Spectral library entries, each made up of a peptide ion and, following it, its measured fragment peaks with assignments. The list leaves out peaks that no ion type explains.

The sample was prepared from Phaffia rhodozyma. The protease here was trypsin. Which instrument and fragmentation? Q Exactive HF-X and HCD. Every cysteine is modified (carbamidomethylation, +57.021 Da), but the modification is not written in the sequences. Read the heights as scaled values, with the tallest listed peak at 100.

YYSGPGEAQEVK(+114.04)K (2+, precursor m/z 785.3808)
-----
#1 1243.624 38 = y11
#2 1156.593 21 = y10
#3 1099.573 31 = y9
#4 1002.516 10 = y8
#5 816.457 28 = y6
#6 745.420 12 = y5
#7 622.818 17 = y11(2+) M+1
#8 622.316 17 = y11(2+)
#9 617.359 11 = y4
#10 578.804 22 = y10(2+)
#11 550.290 59 = y9(2+)
#12 488.318 13 = y3
#13 414.164 13 = b3
#14 389.250 30 = y2
#15 327.133 37 = b2
#16 299.139 100 = a2
#17 155.081 9 = internal-GP
#18 147.113 16 = y1
#19 136.076 80 = imm. Y
#20 130.086 9 = y1-17
#21 129.102 8 = y1-18
-----
Conf.: 99%